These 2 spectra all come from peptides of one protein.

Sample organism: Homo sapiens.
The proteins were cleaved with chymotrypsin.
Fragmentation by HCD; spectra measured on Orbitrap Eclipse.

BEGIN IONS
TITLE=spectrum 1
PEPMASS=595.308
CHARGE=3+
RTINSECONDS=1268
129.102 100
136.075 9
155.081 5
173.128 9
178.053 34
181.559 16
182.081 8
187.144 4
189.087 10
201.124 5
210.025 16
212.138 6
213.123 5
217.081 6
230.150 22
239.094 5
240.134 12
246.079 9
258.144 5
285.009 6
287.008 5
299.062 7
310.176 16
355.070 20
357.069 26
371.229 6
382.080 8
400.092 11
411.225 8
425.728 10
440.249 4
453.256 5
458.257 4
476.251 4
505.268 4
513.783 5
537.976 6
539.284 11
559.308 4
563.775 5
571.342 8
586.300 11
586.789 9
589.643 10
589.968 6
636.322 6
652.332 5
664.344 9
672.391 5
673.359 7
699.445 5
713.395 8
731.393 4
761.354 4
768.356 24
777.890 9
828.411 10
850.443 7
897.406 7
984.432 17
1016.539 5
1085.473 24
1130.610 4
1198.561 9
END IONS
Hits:
1. KTVEKITSEGGDGATKY | 99%
Matched peaks: immonium Y = 136.075; y1 = 182.081; b2-18 = 212.138; b2-17 = 213.123; b2 = 230.150; y2 = 310.176; int EKI = 371.229; y3 = 411.225; b4-18 = 440.249; b4 = 458.257; y5 = 539.284; p-17^3 = 589.643; b6 = 699.445; y8 = 768.356; y15^2 = 777.890; y16^2 = 828.411; y9 = 897.406; y10 = 984.432; y11 = 1085.473; b11 = 1130.610; y12 = 1198.561

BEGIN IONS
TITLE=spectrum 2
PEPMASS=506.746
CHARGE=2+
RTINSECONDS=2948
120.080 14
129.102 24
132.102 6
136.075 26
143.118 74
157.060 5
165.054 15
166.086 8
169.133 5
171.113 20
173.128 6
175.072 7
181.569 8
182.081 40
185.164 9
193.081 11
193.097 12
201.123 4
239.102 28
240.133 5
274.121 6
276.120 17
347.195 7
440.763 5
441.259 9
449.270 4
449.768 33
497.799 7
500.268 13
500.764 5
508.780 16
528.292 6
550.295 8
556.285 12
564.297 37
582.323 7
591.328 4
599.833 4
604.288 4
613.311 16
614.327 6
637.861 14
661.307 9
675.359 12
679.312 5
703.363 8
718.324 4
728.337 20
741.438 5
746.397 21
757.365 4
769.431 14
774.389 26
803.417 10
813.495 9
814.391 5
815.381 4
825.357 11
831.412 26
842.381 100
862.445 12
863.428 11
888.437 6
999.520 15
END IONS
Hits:
1. GLNDRFAGY | 99%
Matched peaks: immonium F = 120.080; immonium Y = 136.075; a2 = 143.118; b2 = 171.113; y1 = 182.081; y2 = 239.102; a5 = 528.292; b5 = 556.285; y5 = 613.311; y6 = 728.337; a7 = 746.397; b7-17 = 757.365; b7 = 774.389; a8 = 803.417; b8-17 = 814.391; y7-17 = 825.357; b8 = 831.412; y7 = 842.381

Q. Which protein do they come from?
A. Neurofilament medium polypeptide (NEFM, P07197).

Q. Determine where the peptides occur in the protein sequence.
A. GLNDRFAGY (107-115), KTVEKITSEGGDGATKY (856-872).

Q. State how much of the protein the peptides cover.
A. Covered residues: 26/916 (3%).